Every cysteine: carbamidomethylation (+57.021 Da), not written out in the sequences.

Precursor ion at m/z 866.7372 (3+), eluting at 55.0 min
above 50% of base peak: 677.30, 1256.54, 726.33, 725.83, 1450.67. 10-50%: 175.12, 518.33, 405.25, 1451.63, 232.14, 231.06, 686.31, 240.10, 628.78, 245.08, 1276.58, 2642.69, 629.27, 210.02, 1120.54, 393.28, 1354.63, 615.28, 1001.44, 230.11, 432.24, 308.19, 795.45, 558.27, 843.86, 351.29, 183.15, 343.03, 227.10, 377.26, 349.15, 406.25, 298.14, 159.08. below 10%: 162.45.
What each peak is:
| m/z | ion |
|---|---|
| 175.12 | y1 +R |
| 558.27 | y6 |
| 615.28 | y7 +G |
| 686.31 | y8 +A |
| 1001.44 | y11 +GEE |
| 1256.54 | y14 +PGT |
| 628.78 | y14++ |
| 677.30 | y15++ +P |
| 1450.67 | y16 +P |
| 725.83 | y16++ |
| 245.08 | b2 +DE |
| 159.08 | internal GT |
| 227.10 | internal EP |
| 308.19 | internal PPL |
| 405.25 | internal PPPL |
| 518.33 | internal PPPLL |
| 726.33 | y16++ 13C |
Top hit: DEEQEPPPLLPPPGTGEEAGPGGGDR
Match probability: 90%
Molecular formula: C110H168N30O43
Calculated mass: 2597.1882 Da
Bond coverage: 9 of 25
From protein: PAX3- and PAX7-binding protein 1 (PAXBP1, Q9Y5B6)
Position in protein: 24-49
Precursor neutral mass: 2597.190 Da

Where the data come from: Derived from Homo sapiens. The sample: strain: HEK-293; material: cells; method: Q Exactive shotgun LC-MS/MS. Proteolytic enzyme: trypsin. Fragmented by HCD.